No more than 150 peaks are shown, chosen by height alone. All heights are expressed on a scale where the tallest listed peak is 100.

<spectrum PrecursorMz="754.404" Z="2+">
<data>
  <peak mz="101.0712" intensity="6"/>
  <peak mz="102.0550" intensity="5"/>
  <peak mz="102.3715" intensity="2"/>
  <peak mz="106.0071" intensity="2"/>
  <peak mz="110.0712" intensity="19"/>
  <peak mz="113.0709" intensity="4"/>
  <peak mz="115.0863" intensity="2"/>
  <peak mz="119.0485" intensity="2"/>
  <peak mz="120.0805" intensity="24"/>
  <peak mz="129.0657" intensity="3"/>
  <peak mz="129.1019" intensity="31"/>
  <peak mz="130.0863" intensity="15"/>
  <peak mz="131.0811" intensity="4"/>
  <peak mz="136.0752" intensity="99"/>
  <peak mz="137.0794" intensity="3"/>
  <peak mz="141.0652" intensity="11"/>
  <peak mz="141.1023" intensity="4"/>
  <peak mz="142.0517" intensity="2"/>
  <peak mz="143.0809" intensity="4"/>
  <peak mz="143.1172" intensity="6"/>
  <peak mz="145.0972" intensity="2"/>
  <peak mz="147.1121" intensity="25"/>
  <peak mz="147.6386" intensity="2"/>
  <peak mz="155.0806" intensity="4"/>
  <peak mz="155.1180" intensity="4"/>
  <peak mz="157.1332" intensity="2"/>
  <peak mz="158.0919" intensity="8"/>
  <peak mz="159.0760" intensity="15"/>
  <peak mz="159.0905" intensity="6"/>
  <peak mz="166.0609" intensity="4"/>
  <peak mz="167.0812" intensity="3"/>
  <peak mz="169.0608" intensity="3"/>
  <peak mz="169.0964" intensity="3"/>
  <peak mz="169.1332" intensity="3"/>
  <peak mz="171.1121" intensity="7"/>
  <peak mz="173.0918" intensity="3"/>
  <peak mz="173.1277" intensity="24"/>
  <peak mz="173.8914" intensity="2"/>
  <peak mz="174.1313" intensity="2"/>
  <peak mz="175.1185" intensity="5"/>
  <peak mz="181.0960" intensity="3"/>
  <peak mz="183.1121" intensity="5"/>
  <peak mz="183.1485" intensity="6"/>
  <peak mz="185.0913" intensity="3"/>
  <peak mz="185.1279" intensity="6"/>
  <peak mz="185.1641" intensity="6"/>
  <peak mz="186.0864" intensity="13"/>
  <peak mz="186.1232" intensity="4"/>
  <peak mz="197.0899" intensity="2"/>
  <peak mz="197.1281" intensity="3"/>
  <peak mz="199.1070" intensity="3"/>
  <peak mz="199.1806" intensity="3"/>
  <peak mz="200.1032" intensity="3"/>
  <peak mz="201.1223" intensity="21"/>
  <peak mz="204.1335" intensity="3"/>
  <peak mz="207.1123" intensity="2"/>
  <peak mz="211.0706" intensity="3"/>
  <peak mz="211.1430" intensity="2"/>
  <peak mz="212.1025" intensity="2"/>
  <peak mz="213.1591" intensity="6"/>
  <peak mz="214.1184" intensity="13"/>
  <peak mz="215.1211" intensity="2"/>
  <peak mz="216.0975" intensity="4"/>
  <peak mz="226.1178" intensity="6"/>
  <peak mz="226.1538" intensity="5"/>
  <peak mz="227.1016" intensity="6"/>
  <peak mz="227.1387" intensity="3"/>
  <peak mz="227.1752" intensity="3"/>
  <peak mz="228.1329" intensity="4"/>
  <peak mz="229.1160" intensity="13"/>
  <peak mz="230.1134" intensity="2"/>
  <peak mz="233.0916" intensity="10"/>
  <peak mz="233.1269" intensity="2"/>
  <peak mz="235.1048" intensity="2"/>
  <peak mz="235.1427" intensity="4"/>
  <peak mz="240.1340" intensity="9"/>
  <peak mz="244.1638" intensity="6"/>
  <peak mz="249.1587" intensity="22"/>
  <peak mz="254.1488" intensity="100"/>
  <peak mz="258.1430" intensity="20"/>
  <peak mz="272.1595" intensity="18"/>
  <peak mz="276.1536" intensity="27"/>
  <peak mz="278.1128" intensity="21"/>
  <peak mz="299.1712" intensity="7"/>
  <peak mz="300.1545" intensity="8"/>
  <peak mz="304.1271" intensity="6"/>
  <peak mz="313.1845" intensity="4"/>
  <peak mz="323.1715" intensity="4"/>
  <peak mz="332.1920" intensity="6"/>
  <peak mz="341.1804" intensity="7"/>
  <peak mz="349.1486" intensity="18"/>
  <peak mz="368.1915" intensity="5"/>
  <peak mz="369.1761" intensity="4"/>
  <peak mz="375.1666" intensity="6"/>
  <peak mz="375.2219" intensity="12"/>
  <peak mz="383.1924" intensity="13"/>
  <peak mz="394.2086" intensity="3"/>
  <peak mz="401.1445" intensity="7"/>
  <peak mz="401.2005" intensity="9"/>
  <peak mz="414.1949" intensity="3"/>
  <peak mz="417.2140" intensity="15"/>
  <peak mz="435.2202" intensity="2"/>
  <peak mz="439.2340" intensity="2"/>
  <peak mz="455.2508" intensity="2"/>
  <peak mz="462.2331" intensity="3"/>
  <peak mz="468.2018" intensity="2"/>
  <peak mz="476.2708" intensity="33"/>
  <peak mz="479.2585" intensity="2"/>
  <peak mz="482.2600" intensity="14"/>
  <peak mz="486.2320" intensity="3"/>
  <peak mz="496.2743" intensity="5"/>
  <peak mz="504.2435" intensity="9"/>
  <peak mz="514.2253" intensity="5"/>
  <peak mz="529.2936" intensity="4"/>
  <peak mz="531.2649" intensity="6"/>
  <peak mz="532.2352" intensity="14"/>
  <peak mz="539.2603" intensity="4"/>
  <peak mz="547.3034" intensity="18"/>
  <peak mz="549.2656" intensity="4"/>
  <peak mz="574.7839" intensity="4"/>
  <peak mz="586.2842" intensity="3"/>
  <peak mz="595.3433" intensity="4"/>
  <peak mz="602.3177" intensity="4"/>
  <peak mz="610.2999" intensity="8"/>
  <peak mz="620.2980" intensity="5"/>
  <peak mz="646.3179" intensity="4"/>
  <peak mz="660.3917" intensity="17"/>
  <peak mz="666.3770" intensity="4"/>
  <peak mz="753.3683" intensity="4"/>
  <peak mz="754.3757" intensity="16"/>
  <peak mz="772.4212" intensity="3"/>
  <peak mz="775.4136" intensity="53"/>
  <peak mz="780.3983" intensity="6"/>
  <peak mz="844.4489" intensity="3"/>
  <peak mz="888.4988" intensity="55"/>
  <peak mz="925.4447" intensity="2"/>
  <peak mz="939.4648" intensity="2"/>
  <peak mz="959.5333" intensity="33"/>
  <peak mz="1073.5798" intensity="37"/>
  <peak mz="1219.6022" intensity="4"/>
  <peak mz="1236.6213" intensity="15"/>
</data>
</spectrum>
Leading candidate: ASIYNAIDLATVEK [99%]
Formula: C67H110N16O23
Share of listed intensity explained: 66%
Cleavages seen: 12 of 13
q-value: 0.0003
Peak identities: 254.1488 -> b3-H2O, 136.0752 -> imm Y, 888.4988 -> y8, 775.4136 -> y7, 1073.5798 -> y10, 959.5333 -> y9, 476.2708 -> y4, 129.1019 -> y1-H2O, 276.1536 -> y2, 147.1121 -> y1, 173.1277 -> int. SI-CO, 278.1128 -> int. YN, 201.1223 -> int. SI, 258.1430 -> y2-H2O, 547.3034 -> y5, 272.1595 -> b3, 349.1486 -> int. YNA, 660.3917 -> y6, 417.2140 -> b4-H2O, 1236.6213 -> y11, 130.0863 -> y1-NH3, 159.0760 -> b2, 532.2352 -> b5-NH3, 229.1160 -> int. ID, 186.0864 -> int. NA, 375.2219 -> y3, 141.0652 -> b2-H2O, 401.2005 -> int. DLAT, 158.0919 -> int. NA-CO, 300.1545 -> int. AID, 299.1712 -> int. NAI, 244.1638 -> a3, 185.1279 -> int. AI, 183.1121 -> int. SI-H2O, 102.0550 -> imm E, 620.2980 -> b6, 155.0806 -> int. AT-H2O, 131.0811 -> a2, 549.2656 -> b5, 1219.6022 -> y11-NH3, 529.2936 -> y5-H2O, 173.0918 -> int. AT, 462.2331 -> int. IYNA, 414.1949 -> int. NAID, 137.0794 -> imm Y isotope, 435.2202 -> b4, 174.1313 -> int. SI-CO isotope, 145.0972 -> int. AT-CO, 157.1332 -> int. AI-CO

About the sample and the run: Peptides were generated by digestion with trypsin. The instrument in this experiment was Q Exactive. Charge deconvolution was applied to those fragments whose charge was readable.